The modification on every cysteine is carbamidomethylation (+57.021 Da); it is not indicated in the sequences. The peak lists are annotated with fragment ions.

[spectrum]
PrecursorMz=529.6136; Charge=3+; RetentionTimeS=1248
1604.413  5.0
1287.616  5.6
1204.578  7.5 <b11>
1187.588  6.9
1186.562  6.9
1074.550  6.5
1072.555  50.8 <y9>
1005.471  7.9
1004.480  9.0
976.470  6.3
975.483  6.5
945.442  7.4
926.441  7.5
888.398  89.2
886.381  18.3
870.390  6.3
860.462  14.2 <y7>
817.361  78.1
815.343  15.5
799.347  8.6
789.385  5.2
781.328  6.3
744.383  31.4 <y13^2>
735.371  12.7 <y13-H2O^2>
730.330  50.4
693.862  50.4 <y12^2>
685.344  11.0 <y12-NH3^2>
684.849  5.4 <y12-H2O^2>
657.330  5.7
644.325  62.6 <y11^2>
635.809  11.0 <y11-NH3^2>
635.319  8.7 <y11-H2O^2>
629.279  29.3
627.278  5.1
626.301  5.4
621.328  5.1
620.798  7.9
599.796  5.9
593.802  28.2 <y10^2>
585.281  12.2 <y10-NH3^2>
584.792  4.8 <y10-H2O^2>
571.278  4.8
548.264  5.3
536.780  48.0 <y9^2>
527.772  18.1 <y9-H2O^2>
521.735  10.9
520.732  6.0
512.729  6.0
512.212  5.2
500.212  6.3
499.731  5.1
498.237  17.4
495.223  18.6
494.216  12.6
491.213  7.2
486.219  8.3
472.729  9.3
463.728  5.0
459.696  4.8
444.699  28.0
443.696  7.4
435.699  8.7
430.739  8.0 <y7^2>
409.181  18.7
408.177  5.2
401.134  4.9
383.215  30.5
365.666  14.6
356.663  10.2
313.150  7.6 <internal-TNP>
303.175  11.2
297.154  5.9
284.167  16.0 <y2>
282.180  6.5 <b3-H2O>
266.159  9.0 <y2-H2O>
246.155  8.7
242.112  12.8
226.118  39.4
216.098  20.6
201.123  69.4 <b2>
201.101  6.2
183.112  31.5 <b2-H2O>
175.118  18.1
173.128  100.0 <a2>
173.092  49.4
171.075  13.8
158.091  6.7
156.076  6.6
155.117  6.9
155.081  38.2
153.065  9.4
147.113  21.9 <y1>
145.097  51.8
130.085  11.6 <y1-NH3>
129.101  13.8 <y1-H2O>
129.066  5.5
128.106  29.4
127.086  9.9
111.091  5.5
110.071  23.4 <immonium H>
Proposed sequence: VTVTNPDTGRYVHK
Conf.: 0.99
Also possible: none found
Modified residues: none | Precursor error: -1.4 ppm | Share of listed intensity explained: 40% | Bond coverage: 9 of 13 | Stretches of unproven order: P6-D7, T8-Y11

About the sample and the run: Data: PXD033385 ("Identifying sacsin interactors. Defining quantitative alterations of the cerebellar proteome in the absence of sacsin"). Species in the dataset: Homo sapiens and Mus musculus. Recorded for this sample: strain: C57BL/6; material: cerebellum; genotype: wild type; extract: whole tissue lysate (8 M urea); method: Orbitrap Exploris 480. Protease for the digest: trypsin. MS2 fragmentation method: HCD.